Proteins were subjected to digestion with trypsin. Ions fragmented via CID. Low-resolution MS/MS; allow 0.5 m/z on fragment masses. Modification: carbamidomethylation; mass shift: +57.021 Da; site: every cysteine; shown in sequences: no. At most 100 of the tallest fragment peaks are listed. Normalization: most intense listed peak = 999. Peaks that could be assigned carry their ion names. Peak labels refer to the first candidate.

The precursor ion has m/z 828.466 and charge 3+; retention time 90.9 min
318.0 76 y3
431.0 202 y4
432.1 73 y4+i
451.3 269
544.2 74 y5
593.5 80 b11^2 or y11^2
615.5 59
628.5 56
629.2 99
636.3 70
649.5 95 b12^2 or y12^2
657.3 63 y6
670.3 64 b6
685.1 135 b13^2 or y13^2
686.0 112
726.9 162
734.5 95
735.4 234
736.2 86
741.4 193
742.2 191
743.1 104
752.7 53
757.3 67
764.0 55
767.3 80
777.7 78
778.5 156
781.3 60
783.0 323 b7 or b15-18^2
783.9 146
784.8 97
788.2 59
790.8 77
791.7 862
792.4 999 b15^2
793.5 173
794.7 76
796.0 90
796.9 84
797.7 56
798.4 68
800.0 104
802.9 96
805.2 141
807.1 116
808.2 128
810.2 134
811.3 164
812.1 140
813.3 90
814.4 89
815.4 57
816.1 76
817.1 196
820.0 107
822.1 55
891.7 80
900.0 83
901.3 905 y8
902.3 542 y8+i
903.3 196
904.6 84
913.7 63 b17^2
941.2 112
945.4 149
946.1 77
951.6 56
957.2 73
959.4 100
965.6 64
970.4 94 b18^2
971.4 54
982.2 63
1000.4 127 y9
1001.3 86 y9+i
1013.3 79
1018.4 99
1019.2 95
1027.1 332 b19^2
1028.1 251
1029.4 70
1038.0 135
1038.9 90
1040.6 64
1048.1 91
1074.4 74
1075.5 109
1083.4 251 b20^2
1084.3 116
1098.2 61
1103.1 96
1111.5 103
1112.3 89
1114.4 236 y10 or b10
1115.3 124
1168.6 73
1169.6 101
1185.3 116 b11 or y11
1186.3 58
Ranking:
- KELDALLSDEALANVPFLILGNK (99%)
Molecular formula: C113H187N27O35; Theoretical neutral mass: 2482.3683 Da